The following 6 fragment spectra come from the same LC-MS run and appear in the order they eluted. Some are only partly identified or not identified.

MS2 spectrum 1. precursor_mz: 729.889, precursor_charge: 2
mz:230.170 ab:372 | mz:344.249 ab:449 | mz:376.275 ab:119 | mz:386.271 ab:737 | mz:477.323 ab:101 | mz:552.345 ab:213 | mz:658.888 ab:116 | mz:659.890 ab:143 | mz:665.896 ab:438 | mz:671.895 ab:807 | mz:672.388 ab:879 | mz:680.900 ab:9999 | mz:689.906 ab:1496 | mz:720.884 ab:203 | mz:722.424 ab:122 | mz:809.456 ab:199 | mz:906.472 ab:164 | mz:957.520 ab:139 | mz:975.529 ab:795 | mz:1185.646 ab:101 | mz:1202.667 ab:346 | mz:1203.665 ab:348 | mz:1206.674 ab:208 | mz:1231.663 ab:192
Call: [+229.1629]-RPS[+79.9663]SSASTK[+229.1629]
Estimated probability: 95%
Matched intensity: 69%
Backbone bonds with an ion: 5 of 8
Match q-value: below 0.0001
Protein match: Sorbin and SH3 domain-containing protein 1 (Sorbs1, Q62417)
Assigned peaks: 230.170 is intact tag | 376.275 is y1 | 386.271 is b1 | 477.323 is y2 | 552.345 is b3-H3PO4 | 680.900 is parent-H3PO4^2+ | 720.884 is parent-H2O^2+ | 722.424 is y5 | 809.456 is y6 | 975.529 is y8-H3PO4

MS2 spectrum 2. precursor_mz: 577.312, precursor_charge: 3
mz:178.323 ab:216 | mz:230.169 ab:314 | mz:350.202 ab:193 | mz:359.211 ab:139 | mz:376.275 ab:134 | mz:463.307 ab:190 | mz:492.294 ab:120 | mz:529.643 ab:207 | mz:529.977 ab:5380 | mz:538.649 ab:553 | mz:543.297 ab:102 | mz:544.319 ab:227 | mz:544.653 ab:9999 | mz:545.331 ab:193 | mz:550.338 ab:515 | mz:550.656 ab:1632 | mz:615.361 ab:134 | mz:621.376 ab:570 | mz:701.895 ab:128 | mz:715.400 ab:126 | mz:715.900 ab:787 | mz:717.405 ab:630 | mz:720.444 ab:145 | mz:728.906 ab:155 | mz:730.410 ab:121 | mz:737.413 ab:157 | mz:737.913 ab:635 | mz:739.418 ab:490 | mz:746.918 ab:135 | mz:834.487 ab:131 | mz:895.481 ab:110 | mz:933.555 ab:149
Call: [+229.1629]-ET[+79.9663]TRVNVASSK[+229.1629]
Estimated probability: 55%
Other candidates: [+229.1629]-ETT[+79.9663]RVNVASSK[+229.1629], probability 45%
Protein match: Titin (Ttn, A2ASS6)
Assigned peaks (first sequence): 230.169 is intact tag | 350.202 is b4-H3PO4^2+ | 359.211 is b1 | 376.275 is y1 | 463.307 is y2 | 543.297 is b3-H3PO4 | 544.653 is parent-H3PO4^3+ | 545.331 is y8^2+ | 550.338 is y3 | 621.376 is y4 | 720.444 is y5 | 834.487 is y6 | 933.555 is y7

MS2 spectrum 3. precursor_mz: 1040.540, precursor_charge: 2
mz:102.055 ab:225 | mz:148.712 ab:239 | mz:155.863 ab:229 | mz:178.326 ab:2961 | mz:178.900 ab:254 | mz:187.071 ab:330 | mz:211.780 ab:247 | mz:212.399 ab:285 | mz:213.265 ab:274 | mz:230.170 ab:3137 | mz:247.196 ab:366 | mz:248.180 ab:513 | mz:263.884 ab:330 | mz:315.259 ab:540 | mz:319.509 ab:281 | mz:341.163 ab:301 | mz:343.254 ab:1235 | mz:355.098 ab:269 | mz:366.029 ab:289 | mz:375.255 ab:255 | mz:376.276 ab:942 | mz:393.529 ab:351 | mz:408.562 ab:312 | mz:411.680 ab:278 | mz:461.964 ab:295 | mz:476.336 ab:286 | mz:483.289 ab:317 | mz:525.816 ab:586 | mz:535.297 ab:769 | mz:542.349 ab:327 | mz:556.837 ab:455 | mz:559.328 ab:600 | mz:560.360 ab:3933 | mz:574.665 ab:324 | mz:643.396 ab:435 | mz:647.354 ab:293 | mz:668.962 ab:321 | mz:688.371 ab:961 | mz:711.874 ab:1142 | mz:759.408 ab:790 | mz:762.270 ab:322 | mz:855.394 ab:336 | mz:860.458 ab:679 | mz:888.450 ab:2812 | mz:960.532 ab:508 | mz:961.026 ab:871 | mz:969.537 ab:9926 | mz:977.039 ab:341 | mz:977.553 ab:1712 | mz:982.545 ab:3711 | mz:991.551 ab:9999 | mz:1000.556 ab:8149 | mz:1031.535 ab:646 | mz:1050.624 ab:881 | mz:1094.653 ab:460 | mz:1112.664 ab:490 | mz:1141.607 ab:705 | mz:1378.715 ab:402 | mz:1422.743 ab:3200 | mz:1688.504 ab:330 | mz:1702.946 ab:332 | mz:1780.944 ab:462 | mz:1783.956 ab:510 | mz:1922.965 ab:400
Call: [+229.1629]-LSEEAEPRPTT[+79.9663]PSK[+229.1629]
Estimated probability: 95%
Matched intensity: 44%
Backbone bonds with an ion: 8 of 13
Protein match: Serine/threonine-protein kinase 10 (Stk10, O55098)
Assigned peaks: 102.055 is imm. E | 230.170 is intact tag | 315.259 is a1 | 343.254 is b1 | 376.276 is y1 | 542.349 is y3-H2O | 559.328 is b3 | 560.360 is y3 | 643.396 is y4-H3PO4 | 688.371 is b4 | 711.874 is b11-H3PO4^2+ | 759.408 is b5 | 860.458 is a6 | 888.450 is b6 | 991.551 is parent-H3PO4^2+ | 1031.535 is parent-H2O^2+ | 1094.653 is y8-H3PO4 | 1141.607 is b8 | 1422.743 is b11-H3PO4

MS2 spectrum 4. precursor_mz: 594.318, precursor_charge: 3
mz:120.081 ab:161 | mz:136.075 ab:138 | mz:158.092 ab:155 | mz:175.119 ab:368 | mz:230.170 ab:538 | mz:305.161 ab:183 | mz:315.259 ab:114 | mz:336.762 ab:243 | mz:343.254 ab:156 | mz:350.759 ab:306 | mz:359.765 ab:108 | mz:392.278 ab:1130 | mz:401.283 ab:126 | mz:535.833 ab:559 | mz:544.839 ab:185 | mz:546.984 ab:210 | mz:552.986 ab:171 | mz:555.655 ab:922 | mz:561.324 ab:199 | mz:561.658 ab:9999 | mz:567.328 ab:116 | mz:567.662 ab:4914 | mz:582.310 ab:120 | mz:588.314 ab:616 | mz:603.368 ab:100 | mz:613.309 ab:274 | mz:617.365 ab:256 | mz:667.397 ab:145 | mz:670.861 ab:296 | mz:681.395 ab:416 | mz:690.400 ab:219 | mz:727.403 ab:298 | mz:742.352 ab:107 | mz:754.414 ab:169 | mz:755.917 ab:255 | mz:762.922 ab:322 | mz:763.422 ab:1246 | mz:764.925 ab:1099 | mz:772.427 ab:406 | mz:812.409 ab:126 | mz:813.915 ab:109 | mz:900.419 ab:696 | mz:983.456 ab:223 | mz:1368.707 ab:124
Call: [+229.1629]-LK[+229.1629]T[+79.9663]GTEYQFR
Estimated probability: 95%
Matched intensity: 58%
Backbone bonds with an ion: 6 of 9
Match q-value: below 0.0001
Protein match: Titin (Ttn, A2ASS6)
Assigned peaks: 120.081 is imm. F | 136.075 is imm. Y | 158.092 is y1-NH3 | 175.119 is y1 | 230.170 is intact tag | 305.161 is y2-NH3 | 315.259 is a1 | 343.254 is b1 | 350.759 is b2^2+ | 392.278 is b3-H3PO4^2+ | 535.833 is b6-H3PO4^2+ | 561.658 is parent-H3PO4^3+ | 588.314 is parent-H2O^3+ | 613.309 is y4 | 617.365 is b7-H3PO4^2+ | 670.861 is y9-H3PO4^2+ | 681.395 is b8-H3PO4^2+ | 742.352 is y5 | 900.419 is y7 | 983.456 is y8-H3PO4

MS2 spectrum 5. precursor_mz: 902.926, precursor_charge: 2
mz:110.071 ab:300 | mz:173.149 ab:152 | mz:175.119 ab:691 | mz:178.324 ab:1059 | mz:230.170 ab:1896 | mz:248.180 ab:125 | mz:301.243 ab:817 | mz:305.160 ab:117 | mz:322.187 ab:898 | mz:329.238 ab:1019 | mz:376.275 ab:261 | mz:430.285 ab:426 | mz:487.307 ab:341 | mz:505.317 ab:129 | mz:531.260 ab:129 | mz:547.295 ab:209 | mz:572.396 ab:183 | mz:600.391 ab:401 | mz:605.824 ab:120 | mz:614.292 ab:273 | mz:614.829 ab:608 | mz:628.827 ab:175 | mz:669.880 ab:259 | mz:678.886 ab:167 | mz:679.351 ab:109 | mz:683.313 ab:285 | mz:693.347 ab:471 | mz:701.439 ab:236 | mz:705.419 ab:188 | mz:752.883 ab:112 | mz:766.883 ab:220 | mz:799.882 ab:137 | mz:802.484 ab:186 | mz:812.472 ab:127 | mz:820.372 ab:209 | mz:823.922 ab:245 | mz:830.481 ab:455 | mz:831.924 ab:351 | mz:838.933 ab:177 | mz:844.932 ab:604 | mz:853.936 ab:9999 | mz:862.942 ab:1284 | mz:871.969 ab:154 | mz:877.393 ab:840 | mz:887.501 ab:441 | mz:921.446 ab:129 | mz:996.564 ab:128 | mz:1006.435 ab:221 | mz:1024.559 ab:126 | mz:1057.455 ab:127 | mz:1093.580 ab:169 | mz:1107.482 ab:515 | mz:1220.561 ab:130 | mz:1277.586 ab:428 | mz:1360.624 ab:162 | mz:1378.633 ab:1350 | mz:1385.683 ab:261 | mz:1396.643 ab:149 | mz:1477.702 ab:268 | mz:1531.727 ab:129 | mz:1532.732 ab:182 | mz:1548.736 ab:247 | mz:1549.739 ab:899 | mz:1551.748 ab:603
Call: [+229.1629]-VTGLTEGHS[+79.9663]YEFR
Estimated probability: 99%
Matched intensity: 73%
Backbone bonds with an ion: 11 of 12
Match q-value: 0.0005
Protein match: Titin (Ttn, A2ASS6)
Assigned peaks: 110.071 is imm. H | 175.119 is y1 | 230.170 is intact tag | 301.243 is a1 | 305.160 is y2-NH3 | 322.187 is y2 | 329.238 is b1 | 430.285 is b2 | 487.307 is b3 | 547.295 is b9-H3PO4^2+ | 572.396 is a4 | 600.391 is b4 | 614.292 is y4 | 628.827 is b10-H3PO4^2+ | 683.313 is y5-H3PO4 | 693.347 is b11-H3PO4^2+ | 701.439 is b5 | 766.883 is b12-H3PO4^2+ | 802.484 is a6 | 812.472 is b6-H2O | 820.372 is y6-H3PO4 | 830.481 is b6 | 853.936 is parent-H3PO4^2+ | 877.393 is y7-H3PO4 | 887.501 is b7 | 996.564 is a8 | 1006.435 is y8-H3PO4 | 1024.559 is b8 | 1093.580 is b9-H3PO4 | 1107.482 is y9-H3PO4 | 1220.561 is y10-H3PO4 | 1277.586 is y11-H3PO4 | 1378.633 is y12-H3PO4 | 1385.683 is b11-H3PO4

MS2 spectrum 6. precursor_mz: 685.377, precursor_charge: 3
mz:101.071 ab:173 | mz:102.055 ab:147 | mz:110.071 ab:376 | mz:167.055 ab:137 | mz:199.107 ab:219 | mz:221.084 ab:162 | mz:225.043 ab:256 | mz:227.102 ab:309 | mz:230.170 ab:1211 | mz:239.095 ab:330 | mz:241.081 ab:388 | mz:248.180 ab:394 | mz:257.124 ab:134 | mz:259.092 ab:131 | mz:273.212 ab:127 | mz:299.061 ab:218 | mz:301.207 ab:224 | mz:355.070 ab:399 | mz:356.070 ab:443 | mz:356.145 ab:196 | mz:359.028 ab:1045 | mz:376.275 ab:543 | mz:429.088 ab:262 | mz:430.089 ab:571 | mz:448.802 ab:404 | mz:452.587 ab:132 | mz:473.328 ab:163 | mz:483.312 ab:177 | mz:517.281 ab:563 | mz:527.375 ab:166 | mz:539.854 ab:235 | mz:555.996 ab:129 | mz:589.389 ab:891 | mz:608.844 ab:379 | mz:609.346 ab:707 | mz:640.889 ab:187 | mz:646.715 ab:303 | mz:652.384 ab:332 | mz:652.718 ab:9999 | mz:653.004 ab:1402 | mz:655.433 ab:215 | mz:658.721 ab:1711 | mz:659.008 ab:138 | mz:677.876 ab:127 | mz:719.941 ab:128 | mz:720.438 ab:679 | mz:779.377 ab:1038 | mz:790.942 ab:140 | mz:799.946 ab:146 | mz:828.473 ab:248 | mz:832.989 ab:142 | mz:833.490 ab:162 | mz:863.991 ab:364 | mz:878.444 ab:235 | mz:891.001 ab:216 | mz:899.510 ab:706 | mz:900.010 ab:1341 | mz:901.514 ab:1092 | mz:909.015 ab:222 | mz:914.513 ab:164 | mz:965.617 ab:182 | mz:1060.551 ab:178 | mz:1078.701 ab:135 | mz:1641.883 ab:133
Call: [+229.1629]-ATDFDVLS[+79.9663]YK[+229.1629]K[+229.1629]
Estimated probability: 99%
Matched intensity: 50%
Backbone bonds with an ion: 6 of 10
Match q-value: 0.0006
Protein match: Phosphatidylinositol-3-phosphatase SAC1 (Sacm1l, Q9EP69)
Assigned peaks: 230.170 is intact tag | 273.212 is a1 | 301.207 is b1 | 376.275 is y1 | 448.802 is y3^2+ | 483.312 is y4-H3PO4^2+ | 517.281 is b3 | 539.854 is y5-H3PO4^2+ | 589.389 is y6-H3PO4^2+ | 652.718 is parent-H3PO4^3+ | 720.438 is y8-H3PO4^2+ | 779.377 is b5 | 790.942 is b10-H3PO4^2+ | 828.473 is y10-H3PO4^2+ | 878.444 is b6 | 965.617 is y4-H3PO4 | 1060.551 is b8-H3PO4 | 1078.701 is y5-H3PO4

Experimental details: The sample under study is from Mus musculus. Experimental condition: strain: C57BL/6J; material: quadriceps muscle; extract: TiO2 phosphopeptide enrichment (acetyl-lysine flow-through); sex: female; mixed groups: young, aged, aged + Corylin, pooled reference. The proteins had been digested by trypsin. MS instrument: Orbitrap Fusion Lumos.